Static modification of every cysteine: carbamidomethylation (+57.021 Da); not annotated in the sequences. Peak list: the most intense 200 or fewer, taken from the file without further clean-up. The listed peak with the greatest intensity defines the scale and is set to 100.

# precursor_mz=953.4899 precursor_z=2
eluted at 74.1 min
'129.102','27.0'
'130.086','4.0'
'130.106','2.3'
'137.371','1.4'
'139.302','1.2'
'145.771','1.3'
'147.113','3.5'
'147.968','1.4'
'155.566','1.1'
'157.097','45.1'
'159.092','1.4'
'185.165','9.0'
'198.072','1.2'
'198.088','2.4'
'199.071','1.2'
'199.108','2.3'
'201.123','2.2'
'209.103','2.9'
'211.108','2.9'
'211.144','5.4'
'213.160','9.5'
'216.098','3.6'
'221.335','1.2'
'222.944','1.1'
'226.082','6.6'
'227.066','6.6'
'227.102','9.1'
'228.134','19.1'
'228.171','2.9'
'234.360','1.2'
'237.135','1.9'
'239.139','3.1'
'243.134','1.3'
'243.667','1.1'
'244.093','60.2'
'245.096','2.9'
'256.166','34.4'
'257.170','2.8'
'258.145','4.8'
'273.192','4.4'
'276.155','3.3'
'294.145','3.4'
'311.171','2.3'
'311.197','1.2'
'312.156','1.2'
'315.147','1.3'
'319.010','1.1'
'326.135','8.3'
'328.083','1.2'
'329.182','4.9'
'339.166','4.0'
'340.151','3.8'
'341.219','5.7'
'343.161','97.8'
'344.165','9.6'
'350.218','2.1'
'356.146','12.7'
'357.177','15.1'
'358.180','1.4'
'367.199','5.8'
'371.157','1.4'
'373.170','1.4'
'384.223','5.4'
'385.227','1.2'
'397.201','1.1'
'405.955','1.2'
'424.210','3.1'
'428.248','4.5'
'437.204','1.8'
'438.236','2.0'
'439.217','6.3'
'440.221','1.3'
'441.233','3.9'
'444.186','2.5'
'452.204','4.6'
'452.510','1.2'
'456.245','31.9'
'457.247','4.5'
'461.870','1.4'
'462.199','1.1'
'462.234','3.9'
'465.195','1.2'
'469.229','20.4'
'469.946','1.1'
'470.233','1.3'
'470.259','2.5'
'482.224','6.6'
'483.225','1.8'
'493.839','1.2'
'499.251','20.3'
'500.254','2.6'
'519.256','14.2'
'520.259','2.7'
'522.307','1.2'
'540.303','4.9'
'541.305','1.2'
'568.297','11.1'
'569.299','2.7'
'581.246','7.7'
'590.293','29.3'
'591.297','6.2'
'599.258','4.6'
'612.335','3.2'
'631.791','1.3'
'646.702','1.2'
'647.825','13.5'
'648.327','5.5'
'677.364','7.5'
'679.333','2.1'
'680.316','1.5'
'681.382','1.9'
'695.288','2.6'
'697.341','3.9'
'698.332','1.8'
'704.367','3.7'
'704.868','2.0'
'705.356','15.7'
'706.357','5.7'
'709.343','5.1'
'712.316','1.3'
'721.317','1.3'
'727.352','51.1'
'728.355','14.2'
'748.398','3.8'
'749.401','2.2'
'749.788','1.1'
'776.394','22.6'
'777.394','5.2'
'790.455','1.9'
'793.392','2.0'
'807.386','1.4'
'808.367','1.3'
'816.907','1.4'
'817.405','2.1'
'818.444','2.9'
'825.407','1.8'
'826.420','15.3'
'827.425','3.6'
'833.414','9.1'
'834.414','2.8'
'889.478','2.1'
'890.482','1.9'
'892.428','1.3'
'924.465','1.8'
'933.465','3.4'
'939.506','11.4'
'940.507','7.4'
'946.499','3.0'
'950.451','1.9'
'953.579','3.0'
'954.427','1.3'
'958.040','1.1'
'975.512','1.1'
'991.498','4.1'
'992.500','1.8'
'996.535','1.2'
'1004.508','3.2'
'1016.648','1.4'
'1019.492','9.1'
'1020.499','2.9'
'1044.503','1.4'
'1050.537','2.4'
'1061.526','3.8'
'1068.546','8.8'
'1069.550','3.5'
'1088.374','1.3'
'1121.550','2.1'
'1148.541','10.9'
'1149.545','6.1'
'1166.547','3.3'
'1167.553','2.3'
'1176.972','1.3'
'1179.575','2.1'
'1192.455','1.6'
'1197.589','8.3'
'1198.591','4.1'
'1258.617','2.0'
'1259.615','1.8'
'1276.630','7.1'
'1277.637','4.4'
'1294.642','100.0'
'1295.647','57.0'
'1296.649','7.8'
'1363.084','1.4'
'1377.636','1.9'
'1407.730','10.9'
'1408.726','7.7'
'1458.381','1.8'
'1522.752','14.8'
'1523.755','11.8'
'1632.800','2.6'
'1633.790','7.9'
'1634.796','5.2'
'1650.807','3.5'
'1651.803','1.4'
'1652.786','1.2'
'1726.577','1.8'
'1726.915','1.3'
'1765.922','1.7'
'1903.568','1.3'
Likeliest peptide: (carb)-LVQDLPEELVHAGWEK 0.99
Matched intensity: 76%
Cleavages seen: 15 of 15
Neutral mass: 1904.965 Da
Labelled peaks:
147.113,y1
276.155,y2
462.234,y3
519.256,y4
590.293,y5
727.352,y6
826.420,y7
939.506,y8
470.259,y8++
1068.546,y9
1197.589,y10
1294.642,y11
647.825,y11++
1407.730,y12
704.367,y12++
1522.752,y13
1650.807,y14
157.097,b1
256.166,b2
384.223,b3
499.251,b4
612.335,b5
130.086,y1-NH3
258.145,y2-H2O
709.343,y6-H2O
1050.537,y9-H2O
1179.575,y10-H2O
1276.630,y11-H2O
1632.800,y14-H2O
1633.790,y14-NH3
816.907,y14-H2O++
367.199,b3-NH3
482.224,b4-NH3
950.451,b8-NH3
129.102,a1
228.171,a2
185.165,internal-LV-CO
199.108,internal-PE-CO
209.103,internal-HA
211.144,internal-LP
213.160,internal-LV
216.098,internal-QD-CO
227.102,internal-PE
228.134,internal-VQ
237.135,internal-VH
243.134,internal-EL
244.093,internal-QD
315.147,internal-AGW
343.161,internal-VQD
350.218,internal-LVH
356.146,internal-PEE
357.177,internal-QDL
444.186,internal-AGWE
452.204,internal-HAGW
456.245,internal-VQDL
469.229,internal-LPEE
568.297,internal-PEELV
705.356,internal-PEELVH
159.092,imm. W
130.106,a1 isotope
245.096,internal-QD isotope
257.170,b2 isotope
344.165,internal-VQD isotope
358.180,internal-QDL isotope
385.227,b3 isotope
457.247,internal-VQDL isotope
470.233,internal-LPEE isotope
483.225,b4-NH3 isotope
500.254,b4 isotope
520.259,y4 isotope
569.299,internal-PEELV isotope
591.297,y5 isotope
648.327,y11++ isotope
704.868,y12++ isotope
706.357,internal-PEELVH isotope
728.355,y6 isotope
817.405,y14-H2O++ isotope
827.425,y7 isotope
940.507,y8 isotope
1069.550,y9 isotope
1198.591,y10 isotope
1277.637,y11-H2O isotope
1295.647,y11 isotope
1296.649,y11 2nd isotope
1408.726,y12 isotope
1523.755,y13 isotope
1634.796,y14-NH3 isotope
1651.803,y14 isotope

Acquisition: The sample material stems from Homo sapiens. Experimental condition: clinical group: histologically normal; time: adult; material: CD4+ T cells; extract: basic reversed-phase peptide fractionation; method: basic reversed-phase fractionation, LTQ Orbitrap Elite; fraction: 08. Digestion was done with trypsin. Ion dissociation was performed by HCD.